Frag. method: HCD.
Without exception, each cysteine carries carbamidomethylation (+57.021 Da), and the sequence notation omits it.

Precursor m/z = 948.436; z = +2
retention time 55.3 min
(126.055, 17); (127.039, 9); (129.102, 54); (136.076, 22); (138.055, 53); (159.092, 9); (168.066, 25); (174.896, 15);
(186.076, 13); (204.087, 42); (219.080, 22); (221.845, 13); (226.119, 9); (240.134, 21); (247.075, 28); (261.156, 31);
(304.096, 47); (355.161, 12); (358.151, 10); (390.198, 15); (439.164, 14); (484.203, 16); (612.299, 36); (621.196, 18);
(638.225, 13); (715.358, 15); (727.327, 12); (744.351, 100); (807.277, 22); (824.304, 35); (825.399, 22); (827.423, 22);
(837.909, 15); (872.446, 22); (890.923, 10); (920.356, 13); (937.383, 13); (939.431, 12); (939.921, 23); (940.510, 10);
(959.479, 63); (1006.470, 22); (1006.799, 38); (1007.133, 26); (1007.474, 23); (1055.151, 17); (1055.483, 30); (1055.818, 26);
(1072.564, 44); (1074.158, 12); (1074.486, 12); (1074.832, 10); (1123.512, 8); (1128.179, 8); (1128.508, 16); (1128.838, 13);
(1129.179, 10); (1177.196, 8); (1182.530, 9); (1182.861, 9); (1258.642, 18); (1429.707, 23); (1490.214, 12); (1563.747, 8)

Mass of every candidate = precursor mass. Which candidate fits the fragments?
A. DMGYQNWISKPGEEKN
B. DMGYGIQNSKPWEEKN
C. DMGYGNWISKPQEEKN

Final answer: C, DMGYGNWISKPQEEKN. Ion matches (b and y): 8 for A, 8 for B and 16 for C.

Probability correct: 0.99
Ion assignments:
136.076	Y immonium
159.092	W immonium
219.080	a2
226.119	int. PQ
247.075	b2
261.156	y2
304.096	b3
355.161	int. PQE
358.151	int. GNW
390.198	y3
484.203	int. PQEE
612.299	int. PQEEK
621.196	b6-NH3
638.225	b6
715.358	y12(2+)
727.327	y6-NH3
744.351	y6
807.277	b7-NH3
824.304	b7
825.399	y14(2+)
872.446	y7
890.923	y15(2+)
920.356	b8-NH3
937.383	b8
939.431	p-H2O(2+)
939.921	p-NH3(2+)
959.479	y8
1072.564	y9
1258.642	y10
1429.707	y12